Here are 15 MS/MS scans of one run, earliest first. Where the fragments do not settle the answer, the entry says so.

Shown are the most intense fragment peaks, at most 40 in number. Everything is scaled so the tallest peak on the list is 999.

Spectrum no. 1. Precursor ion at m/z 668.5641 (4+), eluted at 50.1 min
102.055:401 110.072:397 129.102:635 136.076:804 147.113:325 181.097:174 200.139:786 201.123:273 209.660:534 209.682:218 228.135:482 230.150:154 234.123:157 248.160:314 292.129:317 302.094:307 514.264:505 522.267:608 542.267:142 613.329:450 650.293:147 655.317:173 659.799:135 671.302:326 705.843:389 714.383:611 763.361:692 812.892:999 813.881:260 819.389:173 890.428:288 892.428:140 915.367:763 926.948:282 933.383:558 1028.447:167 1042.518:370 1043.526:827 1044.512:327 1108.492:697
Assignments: 147.113 -> y1, 248.160 -> y2, 514.264 -> y4, 613.329 -> y5, 714.383 -> y6, 655.317 -> y11(2+), 705.843 -> y12(2+), 763.361 -> y13(2+), 812.892 -> y14(2+), 542.267 -> y14(3+), 926.948 -> y16(2+), 933.383 -> b8, 129.102 -> y1-H2O, 230.150 -> y2-H2O, 671.302 -> b6-H2O, 915.367 -> b8-H2O, 1028.447 -> b9-H2O, 102.055 -> a1, 201.123 -> TV internal, 110.072 -> Imm-H
Sequence: ESTKNEEDIVDTHANC(+57.02)LTVHETK picked at isotope +1
ID confidence: secure
Could also be: none
Intensity explained: 52% | Order not shown by the fragments: E1-E7, H13-L17, H20-E21

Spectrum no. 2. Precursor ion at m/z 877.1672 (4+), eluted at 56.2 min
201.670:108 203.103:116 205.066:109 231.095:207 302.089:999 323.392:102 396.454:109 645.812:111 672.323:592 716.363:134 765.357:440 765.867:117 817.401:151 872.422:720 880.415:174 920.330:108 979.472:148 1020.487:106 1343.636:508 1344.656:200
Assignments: 1343.636 -> y13, 672.323 -> y13(2+), 765.357 -> y15(2+), 872.422 -> y17(2+), 231.095 -> b2, 716.363 -> b7, 817.401 -> b8, 880.415 -> b17(2+), 203.103 -> a2
Sequence: TENKGSVTTEANGEQNVTLGEPNLDADAEADKGK picked at isotope +3
ID confidence: uncertain
Could also be: TENKGSVTTEAN(+0.98)GEQNVTLGEPNLDADAEADKGK picked at isotope +2 (outside chance); TENKGSVTTEANGEQN(+0.98)VTLGEPNLDADAEADKGK picked at isotope +2 (outside chance)
A deamidated peptide is hard to tell from a heavier isotope of the unmodified one.

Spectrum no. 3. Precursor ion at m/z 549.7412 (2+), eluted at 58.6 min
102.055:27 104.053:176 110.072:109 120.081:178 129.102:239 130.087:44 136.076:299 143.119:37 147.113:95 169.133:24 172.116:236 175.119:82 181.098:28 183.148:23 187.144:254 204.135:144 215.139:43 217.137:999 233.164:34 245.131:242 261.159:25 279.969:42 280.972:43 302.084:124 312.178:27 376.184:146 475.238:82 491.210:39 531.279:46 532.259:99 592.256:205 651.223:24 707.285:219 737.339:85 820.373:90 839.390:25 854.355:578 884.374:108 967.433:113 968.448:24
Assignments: 147.113 -> y1, 204.135 -> y2, 376.184 -> y4, 491.210 -> y5, 592.256 -> y6, 707.285 -> y7, 854.355 -> y8, 967.433 -> y9, 245.131 -> b2, 129.102 -> y1-H2O, 130.087 -> y1-NH3, 217.137 -> a2, 233.164 -> LF-CO internal, 261.159 -> LF internal, 104.053 -> Imm-M, 120.081 -> Imm-F
Sequence: MLFDTDGDGK
ID confidence: secure
Could also be: none
Precursor mass error: -1.9 ppm | Intensity explained: 64% | Order not shown by the fragments: G7-D8

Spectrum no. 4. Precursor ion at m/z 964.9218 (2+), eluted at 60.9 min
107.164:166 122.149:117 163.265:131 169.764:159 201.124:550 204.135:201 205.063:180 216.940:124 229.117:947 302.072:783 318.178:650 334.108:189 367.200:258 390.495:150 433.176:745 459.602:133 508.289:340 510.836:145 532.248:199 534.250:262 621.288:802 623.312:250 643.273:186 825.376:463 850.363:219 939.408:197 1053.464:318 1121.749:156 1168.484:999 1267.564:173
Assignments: 204.135 -> y2, 318.178 -> y3, 534.250 -> y5, 621.288 -> y6, 825.376 -> y8, 939.408 -> y9, 1053.464 -> y10, 1168.484 -> y11, 1267.564 -> y12, 850.363 -> y16(2+), 229.117 -> b2, 532.248 -> b5, 367.200 -> b4-H2O, 643.273 -> b6-H2O, 201.124 -> a2, 205.063 -> GM(+15.99) internal, 334.108 -> GM(+15.99)E internal, 433.176 -> VGM(+15.99)E internal
Sequence: EVVGM(+15.99)EVDNNGFSSENGK picked at isotope +1
ID confidence: secure
Could also be: none
Intensity explained: 74% | Order not shown by the fragments: E1-V2, V3-M5, G11-F12, S14-E15, G17-K18

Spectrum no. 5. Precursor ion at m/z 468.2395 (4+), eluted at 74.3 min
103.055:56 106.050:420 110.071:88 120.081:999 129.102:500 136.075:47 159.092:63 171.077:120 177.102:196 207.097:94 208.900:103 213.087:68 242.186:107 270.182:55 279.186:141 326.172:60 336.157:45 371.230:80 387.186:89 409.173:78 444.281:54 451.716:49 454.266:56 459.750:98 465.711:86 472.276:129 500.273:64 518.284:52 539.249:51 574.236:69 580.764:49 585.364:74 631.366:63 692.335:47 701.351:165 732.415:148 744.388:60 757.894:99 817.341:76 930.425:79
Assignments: 106.050 -> y1, 207.097 -> y2, 242.186 -> b2, 371.230 -> b3, 472.276 -> b4, 585.364 -> b5, 701.351 -> b12(2+), 757.894 -> b13(2+), 336.157 -> y3-H2O, 692.335 -> y6-H2O, 454.266 -> b4-H2O, 444.281 -> a4, 574.236 -> PSDHH internal, 110.071 -> Imm-H, 120.081 -> Imm-F, 159.092 -> Imm-W
Sequence: IKETLPSDHHWGLFTS picked at isotope +2
ID confidence: secure
Could also be: none
Intensity explained: 52% | Order not shown by the fragments: I1-K2, P6-G12

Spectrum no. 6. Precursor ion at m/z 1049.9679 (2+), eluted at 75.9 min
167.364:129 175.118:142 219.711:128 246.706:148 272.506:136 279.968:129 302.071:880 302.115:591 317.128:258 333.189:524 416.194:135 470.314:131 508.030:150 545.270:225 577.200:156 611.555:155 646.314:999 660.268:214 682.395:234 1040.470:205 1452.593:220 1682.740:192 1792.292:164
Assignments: 175.118 -> y1, 333.189 -> y3, 545.270 -> y5, 646.314 -> y6, 1682.740 -> y14, 317.128 -> b3, 416.194 -> b4, 660.268 -> b6, 1452.593 -> b12, 1040.470 -> parent-H2O(2+)
Sequence: MANVEDLC(+57.02)KEFDTPDSAR picked at isotope +1
ID confidence: probable
Could also be: none
Intensity explained: 50% | Order not shown by the fragments: M1-N3, E5-D6, L7-D12, P14-D15, S16-A17

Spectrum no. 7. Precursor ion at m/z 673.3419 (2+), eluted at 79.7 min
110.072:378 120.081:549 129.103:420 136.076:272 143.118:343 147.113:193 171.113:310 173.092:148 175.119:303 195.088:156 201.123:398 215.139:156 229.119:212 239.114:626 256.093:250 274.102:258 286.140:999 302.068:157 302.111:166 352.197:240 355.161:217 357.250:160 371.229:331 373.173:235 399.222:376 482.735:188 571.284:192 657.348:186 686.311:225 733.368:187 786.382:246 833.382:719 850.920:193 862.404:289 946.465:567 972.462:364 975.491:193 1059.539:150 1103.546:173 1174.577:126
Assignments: 147.113 -> y1, 571.284 -> y5, 686.311 -> y6, 833.382 -> y7, 946.465 -> y8, 1059.539 -> y9, 1174.577 -> y10, 171.113 -> b2, 286.140 -> b3, 399.222 -> b4, 129.103 -> y1-H2O, 143.118 -> a2, 371.229 -> a4, 201.123 -> LD-CO internal, 229.119 -> LD internal, 239.114 -> TH internal, 110.072 -> Imm-H, 120.081 -> Imm-F
Sequence: GLDILFDGETHK picked at isotope +1
ID confidence: secure
Could also be: none
Intensity explained: 60% | Order not shown by the fragments: G1-L2, G8-H11

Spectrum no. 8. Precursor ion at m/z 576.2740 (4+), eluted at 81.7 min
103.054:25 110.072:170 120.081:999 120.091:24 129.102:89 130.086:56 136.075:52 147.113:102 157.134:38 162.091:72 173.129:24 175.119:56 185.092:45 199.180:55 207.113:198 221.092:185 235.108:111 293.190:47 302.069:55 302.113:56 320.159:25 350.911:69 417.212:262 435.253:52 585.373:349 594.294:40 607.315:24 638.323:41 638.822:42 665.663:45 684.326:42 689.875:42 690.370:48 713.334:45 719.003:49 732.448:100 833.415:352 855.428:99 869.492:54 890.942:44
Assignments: 175.119 -> y1, 585.373 -> y5, 293.190 -> y5(2+), 732.448 -> y6, 869.492 -> y7, 435.253 -> y7(2+), 689.875 -> y11(2+), 855.428 -> y14(2+), 890.942 -> y15(2+), 594.294 -> y15(3+), 235.108 -> b2, 207.113 -> a2, 185.092 -> PS internal, 110.072 -> Imm-H, 120.081 -> Imm-F, 690.370 -> y11(2+) iso1
Sequence: FSGDNASEDHC(+57.02)LVHFPSLIR picked at isotope +1
ID confidence: probable
Could also be: none
Intensity explained: 57% | Order not shown by the fragments: F1-S2, G3-N5, S7-D9, H10-V13, P16-I19

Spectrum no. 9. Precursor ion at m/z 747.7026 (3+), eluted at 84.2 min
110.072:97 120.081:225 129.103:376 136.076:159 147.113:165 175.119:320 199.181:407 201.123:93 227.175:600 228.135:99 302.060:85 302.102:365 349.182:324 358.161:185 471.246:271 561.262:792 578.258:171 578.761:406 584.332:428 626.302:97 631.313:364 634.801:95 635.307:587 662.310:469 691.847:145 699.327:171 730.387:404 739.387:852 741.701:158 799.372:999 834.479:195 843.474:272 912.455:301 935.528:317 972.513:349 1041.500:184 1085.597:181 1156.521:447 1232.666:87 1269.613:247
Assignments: 175.119 -> y1, 631.313 -> y5, 730.387 -> y6, 843.474 -> y7, 972.513 -> y8, 1085.597 -> y9, 1232.666 -> y10, 578.258 -> b10(2+), 634.801 -> b11(2+), 699.327 -> b12(2+), 741.701 -> parent-NH3(3+), 110.072 -> Imm-H, 120.081 -> Imm-F, 578.761 -> b10(2+) iso1, 635.307 -> b11(2+) iso1
Sequence: SPNHEEEGKFLELVNNIDR picked at isotope +1
ID confidence: probable
Could also be: none
Intensity explained: 31% | Order not shown by the fragments: S1-K9, N15-D18

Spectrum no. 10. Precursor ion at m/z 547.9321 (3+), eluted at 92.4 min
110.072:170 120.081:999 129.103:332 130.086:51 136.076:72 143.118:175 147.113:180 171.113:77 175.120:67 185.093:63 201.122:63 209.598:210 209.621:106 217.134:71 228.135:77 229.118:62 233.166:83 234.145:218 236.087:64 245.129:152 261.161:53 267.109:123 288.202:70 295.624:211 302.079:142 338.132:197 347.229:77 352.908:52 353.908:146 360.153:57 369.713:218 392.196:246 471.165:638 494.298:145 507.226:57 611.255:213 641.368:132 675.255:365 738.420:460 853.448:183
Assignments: 147.113 -> y1, 234.145 -> y2, 347.229 -> y3, 494.298 -> y4, 641.368 -> y5, 738.420 -> y6, 369.713 -> y6(2+), 853.448 -> y7, 267.109 -> b2, 471.165 -> b4, 236.087 -> b4(2+), 675.255 -> b6, 338.132 -> b6(2+), 129.103 -> y1-H2O, 130.086 -> y1-NH3, 611.255 -> b6-CH4SO, 143.118 -> GI-CO internal, 171.113 -> GI internal, 201.122 -> IS internal, 217.134 -> PF-CO internal, 229.118 -> ID internal, 233.166 -> FI-CO internal, 245.129 -> PF internal, 261.161 -> FI internal, 360.153 -> DPF internal, 392.196 -> PFF internal, 507.226 -> DPFF internal, 110.072 -> Imm-H, 120.081 -> Imm-F
Sequence: HEGM(+15.99)FGIDPFFISK picked at isotope +1
ID confidence: secure
Could also be: none
Intensity explained: 83% | Order not shown by the fragments: H1-E2, G3-M4, F5-G6

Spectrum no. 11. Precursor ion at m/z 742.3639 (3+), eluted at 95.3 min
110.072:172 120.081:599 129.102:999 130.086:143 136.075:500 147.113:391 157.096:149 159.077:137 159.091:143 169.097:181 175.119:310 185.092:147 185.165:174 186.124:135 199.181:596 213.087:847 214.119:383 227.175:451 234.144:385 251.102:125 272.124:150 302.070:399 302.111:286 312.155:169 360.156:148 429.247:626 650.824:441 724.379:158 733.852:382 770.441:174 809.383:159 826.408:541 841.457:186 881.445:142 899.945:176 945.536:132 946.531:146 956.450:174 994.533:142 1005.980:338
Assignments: 147.113 -> y1, 234.144 -> y2, 881.445 -> y8, 994.533 -> y9, 826.408 -> y14(2+), 899.945 -> y15(2+), 1005.980 -> y17(2+), 214.119 -> b2, 129.102 -> y1-H2O, 130.086 -> y1-NH3, 186.124 -> a2, 360.156 -> PDF internal, 110.072 -> Imm-H, 120.081 -> Imm-F, 136.075 -> Imm-Y
Sequence: VNPDFPYM(+15.99)LHLGIQSFDSK picked at isotope +1
ID confidence: probable
Could also be: none
Intensity explained: 43% | Order not shown by the fragments: V1-N2, P3-D4, P6-H10, G12-D17

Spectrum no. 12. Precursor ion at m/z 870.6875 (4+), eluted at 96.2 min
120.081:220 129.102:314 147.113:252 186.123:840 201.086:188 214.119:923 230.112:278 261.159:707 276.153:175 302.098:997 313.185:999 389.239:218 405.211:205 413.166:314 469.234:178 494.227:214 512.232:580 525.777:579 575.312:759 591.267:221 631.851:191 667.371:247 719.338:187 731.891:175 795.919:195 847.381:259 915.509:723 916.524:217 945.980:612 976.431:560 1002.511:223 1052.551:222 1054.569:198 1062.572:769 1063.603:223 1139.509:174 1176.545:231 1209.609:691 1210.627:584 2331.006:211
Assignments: 147.113 -> y1, 261.159 -> y2, 405.211 -> y4, 591.267 -> y6, 719.338 -> y7, 847.381 -> y8, 976.431 -> y9, 1176.545 -> y11, 469.234 -> b8(2+), 525.777 -> b9(2+), 575.312 -> b10(2+), 631.851 -> b11(2+), 667.371 -> b12(2+), 731.891 -> b13(2+), 795.919 -> b15(2+), 945.980 -> b18(2+), 1002.511 -> b19(2+), 129.102 -> y1-H2O, 230.112 -> y5-NH3(2+)
Sequence: LRENGHMVIVIAEGAGQDLVAESIEQQDASGNK picked at isotope +1
ID confidence: secure
Could also be: none
Intensity explained: 40% | Order not shown by the fragments: L1-V8, G14-A15, G16-D18, V20-E22, S23-I24, D28-A29, S30-G31

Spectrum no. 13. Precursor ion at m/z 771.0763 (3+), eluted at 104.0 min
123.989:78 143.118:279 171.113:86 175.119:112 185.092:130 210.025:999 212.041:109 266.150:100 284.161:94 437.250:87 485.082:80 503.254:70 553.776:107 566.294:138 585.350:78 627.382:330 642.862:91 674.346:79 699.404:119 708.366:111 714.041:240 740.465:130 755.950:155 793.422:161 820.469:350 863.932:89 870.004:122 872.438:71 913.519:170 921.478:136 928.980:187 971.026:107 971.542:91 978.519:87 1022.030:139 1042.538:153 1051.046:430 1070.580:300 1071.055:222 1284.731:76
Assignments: 175.119 -> y1, 437.250 -> y3, 566.294 -> y4, 793.422 -> y6, 921.478 -> y7, 872.438 -> y14(2+), 928.980 -> y15(2+), 978.519 -> y16(2+), 1022.030 -> y17(2+), 714.041 -> y18(3+), 171.113 -> b2, 863.932 -> y14-NH3(2+), 143.118 -> a2, 266.150 -> PSV-H2O internal, 284.161 -> PSV internal
Sequence: GLPSVLQLDHDTLQNLEVYR picked at isotope +1
ID confidence: secure
Could also be: none
Intensity explained: 30% | Order not shown by the fragments: G1-L2, Q7-L13, N15-L16, V18-Y19

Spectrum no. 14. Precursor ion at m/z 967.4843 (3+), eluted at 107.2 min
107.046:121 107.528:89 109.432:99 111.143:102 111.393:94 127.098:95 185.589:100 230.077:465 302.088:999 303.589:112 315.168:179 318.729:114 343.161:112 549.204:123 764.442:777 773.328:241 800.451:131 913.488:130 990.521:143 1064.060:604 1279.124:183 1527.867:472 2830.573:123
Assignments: 1527.867 -> y14, 764.442 -> y14(2+), 1064.060 -> y21(2+), 1279.124 -> y25(2+), 230.077 -> b3, 343.161 -> b4, 773.328 -> b8, 315.168 -> a4
Sequence: N(+0.98)GGLGC(+57.02)NVGEDGGLAPDISSLKEGLELVK picked at isotope +1
ID confidence: uncertain
Could also be: none

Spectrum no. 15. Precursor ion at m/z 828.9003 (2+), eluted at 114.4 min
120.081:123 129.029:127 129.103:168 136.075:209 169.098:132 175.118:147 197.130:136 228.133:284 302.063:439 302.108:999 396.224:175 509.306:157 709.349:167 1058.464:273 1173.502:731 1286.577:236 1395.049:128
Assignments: 175.118 -> y1, 709.349 -> y5, 1058.464 -> y8, 1173.502 -> y9, 1286.577 -> y10, 228.133 -> b3, 120.081 -> Imm-F
Sequence: GLGAALDSFDNLFC(+57.02)R picked at isotope +1
ID confidence: probable
Could also be: none
Intensity explained: 42% | Order not shown by the fragments: G1-G3, S8-D10, N11-C14

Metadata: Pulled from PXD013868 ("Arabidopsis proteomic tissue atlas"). organism=Arabidopsis thaliana. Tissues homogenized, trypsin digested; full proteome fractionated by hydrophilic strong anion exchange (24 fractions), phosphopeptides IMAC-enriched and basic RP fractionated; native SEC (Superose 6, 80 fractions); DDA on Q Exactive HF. Protease for the digest: trypsin. Instrument used: Q Exactive HF. Fragmentation used: HCD.